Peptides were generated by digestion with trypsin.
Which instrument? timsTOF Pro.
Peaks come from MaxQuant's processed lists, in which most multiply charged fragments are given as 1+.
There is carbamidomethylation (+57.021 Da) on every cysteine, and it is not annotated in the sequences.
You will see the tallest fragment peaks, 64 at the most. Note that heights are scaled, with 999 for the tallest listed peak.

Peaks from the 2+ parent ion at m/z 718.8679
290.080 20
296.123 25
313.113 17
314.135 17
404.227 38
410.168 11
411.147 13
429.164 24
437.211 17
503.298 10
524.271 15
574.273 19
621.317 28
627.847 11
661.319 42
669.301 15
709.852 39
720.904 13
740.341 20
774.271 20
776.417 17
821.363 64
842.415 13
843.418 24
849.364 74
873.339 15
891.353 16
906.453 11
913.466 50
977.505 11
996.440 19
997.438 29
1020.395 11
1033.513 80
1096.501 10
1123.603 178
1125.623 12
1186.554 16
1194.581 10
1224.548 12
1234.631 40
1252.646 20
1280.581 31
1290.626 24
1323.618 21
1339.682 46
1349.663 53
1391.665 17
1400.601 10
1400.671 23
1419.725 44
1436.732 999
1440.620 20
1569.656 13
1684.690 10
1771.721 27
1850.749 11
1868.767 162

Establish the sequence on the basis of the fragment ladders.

Precursor record: m/z 718.8679 | charge 2+ | neutral mass 1435.721 Da.

y ions: C-terminus first, starting mass water plus a proton (19.018):
y(n) 404.227: +385.209 = residues not identified by this step
y(n) 503.298: +99.071 = V
y(n) 776.417: +273.119 = a gap that fits C(+57.02) + L/I, or S + W (order open)
y(n) 913.466: +137.049 = H
y(n) 1123.603: +210.137 = a gap that fits L/I + P (order open)
y(n) 1252.646: +129.043 = E
y(n) 1339.682: +87.036 = S
Step from the last y ion to MH+: 97.05 = P

b ladder, starting at 1.007 for a proton, read from the N-terminus:
b(n) 314.135: +313.128 = residues not identified by this step
b(n) 524.271: +210.136 = a gap that fits L/I + P (order open)
b(n) 661.319: +137.048 = H
b(n) 821.363: +160.044 = C(+57.02)
b(n) 1033.513: +212.150 = a gap that fits L/I + V (order open)
b(n) 1290.626: +257.113 = a gap that fits A + W, or E + Q (order open)
Step from the final b ion to the whole peptide (MH+ - H2O): 128.09 = K

The complement of y 503.298 lies 113.07 from b 821.363: L/I

Partial sequence: PSE<gap 210.136>HCLV<gap 257.113>K. Read L as L or I.

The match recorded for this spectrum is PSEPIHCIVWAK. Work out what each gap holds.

PI accounts for the 210.136 gap (calc. 210.137).
WA accounts for the 257.113 gap (calc. 257.116).
The whole peptide comes to 1435.728 Da, against 1435.721 measured.

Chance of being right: 0.99
Peak labels:
296.123: b3-H2O
314.135: b3
404.227: y3
503.298: y4
524.271: b5
621.317: internal-PIHCI
661.319: b6
776.417: y6
821.363: b7
913.466: y7
1033.513: b9
1123.603: y9
1234.631: y10-H2O
1252.646: y10
1290.626: b11
1339.682: y11
1436.732: p